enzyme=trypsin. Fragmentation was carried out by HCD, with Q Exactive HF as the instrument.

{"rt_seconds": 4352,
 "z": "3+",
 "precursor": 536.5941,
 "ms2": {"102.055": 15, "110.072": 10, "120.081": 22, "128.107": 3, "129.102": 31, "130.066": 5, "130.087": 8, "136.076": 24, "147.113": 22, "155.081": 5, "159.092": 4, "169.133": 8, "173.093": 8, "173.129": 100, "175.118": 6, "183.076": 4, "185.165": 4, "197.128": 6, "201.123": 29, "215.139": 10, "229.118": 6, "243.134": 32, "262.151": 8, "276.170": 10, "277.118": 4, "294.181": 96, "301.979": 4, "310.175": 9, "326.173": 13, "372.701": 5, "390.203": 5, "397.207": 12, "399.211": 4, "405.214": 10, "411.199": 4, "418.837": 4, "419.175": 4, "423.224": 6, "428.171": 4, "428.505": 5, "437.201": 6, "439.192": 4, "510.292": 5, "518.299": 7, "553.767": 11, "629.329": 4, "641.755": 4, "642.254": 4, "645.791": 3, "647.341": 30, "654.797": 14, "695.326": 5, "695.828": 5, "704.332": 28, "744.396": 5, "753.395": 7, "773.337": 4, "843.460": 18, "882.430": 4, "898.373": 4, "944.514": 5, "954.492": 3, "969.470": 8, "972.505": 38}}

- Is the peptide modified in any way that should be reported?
  No, there is none to report.

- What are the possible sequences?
  SLVSDHSEGWLSYK - high

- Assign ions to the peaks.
  147.11: y1
310.18: y2
397.21: y3
510.29: y4
753.40: y6
882.43: y7
969.47: y8
553.77: y9++
654.80: y11++
704.33: y12++
201.12: b2
129.10: y1-H2O
130.09: y1-NH3
645.79: y11-H2O++
695.33: y12-H2O++
173.13: a2
439.19: int VSDH
102.06: Imm-E
110.07: Imm-H
136.08: Imm-Y
159.09: Imm-W
695.83: y12-H2O++ isotope